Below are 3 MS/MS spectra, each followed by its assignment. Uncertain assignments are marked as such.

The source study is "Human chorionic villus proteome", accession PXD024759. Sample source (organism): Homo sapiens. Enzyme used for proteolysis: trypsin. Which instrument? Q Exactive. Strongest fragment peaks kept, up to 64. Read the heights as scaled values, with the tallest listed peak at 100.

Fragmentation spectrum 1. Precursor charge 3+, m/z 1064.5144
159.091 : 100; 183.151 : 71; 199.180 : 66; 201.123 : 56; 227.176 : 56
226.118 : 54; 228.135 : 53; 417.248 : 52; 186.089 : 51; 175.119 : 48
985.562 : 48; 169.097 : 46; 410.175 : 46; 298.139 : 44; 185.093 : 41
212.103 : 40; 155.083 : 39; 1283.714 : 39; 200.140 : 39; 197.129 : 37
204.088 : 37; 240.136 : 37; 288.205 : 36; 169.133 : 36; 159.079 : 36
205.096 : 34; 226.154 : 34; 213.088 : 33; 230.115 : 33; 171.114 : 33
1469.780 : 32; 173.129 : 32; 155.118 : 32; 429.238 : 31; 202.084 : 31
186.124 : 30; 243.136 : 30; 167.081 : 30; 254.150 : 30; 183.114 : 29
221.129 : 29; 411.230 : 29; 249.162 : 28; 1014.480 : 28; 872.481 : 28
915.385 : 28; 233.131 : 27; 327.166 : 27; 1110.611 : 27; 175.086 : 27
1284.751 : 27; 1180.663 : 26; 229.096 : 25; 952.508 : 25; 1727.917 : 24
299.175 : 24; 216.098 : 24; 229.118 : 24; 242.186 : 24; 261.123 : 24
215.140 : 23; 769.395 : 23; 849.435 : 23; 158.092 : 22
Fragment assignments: 158.092 -> y1-NH3, 159.091 -> imm(W), 175.119 -> y1, 216.098 -> b2, 288.205 -> y2, 410.175 -> b4, 417.248 -> y3, 872.481 -> y7, 915.385 -> b9, 985.562 -> y8, 1014.480 -> b10, 1283.714 -> y11
Peptide matches:
* SQHGVYGDAVEEM(ox)DWSVGQILNLLDELR picked at isotope +2 - 75%
* SQHGVYGDAVEEMDW(ox)SVGQILNLLDELR picked at isotope +2 - 15%
The peaks do not settle the modification site.
Protein's organism: Homo sapiens

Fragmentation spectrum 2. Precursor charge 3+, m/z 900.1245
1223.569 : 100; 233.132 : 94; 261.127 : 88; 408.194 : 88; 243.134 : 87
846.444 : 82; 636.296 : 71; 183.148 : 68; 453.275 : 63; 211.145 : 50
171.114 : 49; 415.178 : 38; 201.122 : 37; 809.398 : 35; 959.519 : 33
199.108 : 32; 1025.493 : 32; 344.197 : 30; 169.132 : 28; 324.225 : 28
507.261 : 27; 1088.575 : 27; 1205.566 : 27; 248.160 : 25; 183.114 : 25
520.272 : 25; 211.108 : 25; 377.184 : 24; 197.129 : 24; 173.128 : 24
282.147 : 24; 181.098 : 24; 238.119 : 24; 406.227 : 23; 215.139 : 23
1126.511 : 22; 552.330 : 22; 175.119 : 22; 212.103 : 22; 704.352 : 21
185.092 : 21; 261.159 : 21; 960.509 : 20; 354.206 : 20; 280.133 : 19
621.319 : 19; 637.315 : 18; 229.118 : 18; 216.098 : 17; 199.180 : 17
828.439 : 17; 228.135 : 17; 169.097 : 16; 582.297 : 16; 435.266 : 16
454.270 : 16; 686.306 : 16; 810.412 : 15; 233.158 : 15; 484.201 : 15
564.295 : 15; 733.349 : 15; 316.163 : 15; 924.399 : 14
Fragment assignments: 171.114 -> internal PT-CO, 173.128 -> internal SL-CO, 181.098 -> internal PT-H2O, 183.114 -> internal SL-H2O, 183.148 -> internal PI-CO, 197.129 -> b2-CH4SO, 199.108 -> internal PT, 201.122 -> internal SL, 211.108 -> internal VE-H2O, 211.145 -> internal PI, 215.139 -> internal LE-CO, 216.098 -> internal TN, 229.118 -> internal VE, 233.132 -> a2, 243.134 -> internal LE, 248.160 -> y2, 261.127 -> b2, 261.159 -> internal LF, 324.225 -> internal PIL, 344.197 -> b3-CH4SO, 406.227 -> y4, 408.194 -> b3, 415.178 -> internal PTTN(deam), 507.261 -> b4, 520.272 -> y5, 621.319 -> y6, 636.296 -> b5, 704.352 -> y7-H2O, 733.349 -> b6, 809.398 -> y8, 828.439 -> b7-H2O, 846.444 -> b7, 959.519 -> b8, 1025.493 -> y10, 1088.575 -> b9, 1126.511 -> y11, 1205.566 -> y12-H2O, 1223.569 -> y12
Peptide matches:
* M(ox)LFVEPILEVSSLPTTN(deam)STTNSATK picked at isotope +1 - 90%
Modifications: oxidation on M1 and deamidation on N17 | Molecular formula: C117H193N27O43S | Protein's organism: Homo sapiens

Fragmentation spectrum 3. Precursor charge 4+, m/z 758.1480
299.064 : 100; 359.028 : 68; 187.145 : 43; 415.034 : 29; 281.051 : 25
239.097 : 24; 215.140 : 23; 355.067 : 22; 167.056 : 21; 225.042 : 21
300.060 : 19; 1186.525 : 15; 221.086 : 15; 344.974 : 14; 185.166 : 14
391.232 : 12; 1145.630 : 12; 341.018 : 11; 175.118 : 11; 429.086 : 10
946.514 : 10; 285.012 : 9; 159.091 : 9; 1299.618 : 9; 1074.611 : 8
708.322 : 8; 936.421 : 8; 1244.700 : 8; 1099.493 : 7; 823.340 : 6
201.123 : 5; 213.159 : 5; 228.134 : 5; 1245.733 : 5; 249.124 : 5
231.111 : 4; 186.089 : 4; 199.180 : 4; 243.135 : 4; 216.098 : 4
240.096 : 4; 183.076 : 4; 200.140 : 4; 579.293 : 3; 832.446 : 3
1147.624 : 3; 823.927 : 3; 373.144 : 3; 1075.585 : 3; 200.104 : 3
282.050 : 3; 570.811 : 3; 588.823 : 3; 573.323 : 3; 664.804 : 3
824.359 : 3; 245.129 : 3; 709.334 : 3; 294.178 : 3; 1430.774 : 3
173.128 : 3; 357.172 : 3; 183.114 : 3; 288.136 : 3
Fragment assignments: 159.091 -> imm(W), 175.118 -> y1, 185.166 -> a2, 213.159 -> b2, 573.323 -> y10^2, 823.927 -> y14^2, 946.514 -> y8, 1074.611 -> y9, 1145.630 -> y10, 1244.700 -> y11, 1430.774 -> y12
Peptide matches:
* VLSNNSDANLELIN(deam)TWVAKNTNNKISR - 55%
* VLSNNSDAN(deam)LELINTWVAKNTNNKISR - 10%
* VLSNN(deam)SDANLELINTWVAKNTNNKISR - 10%
* VLSN(deam)NSDANLELINTWVAKNTNNKISR - 10%
* none of these - 15%
The peaks do not settle the modification site.
Protein's organism: Homo sapiens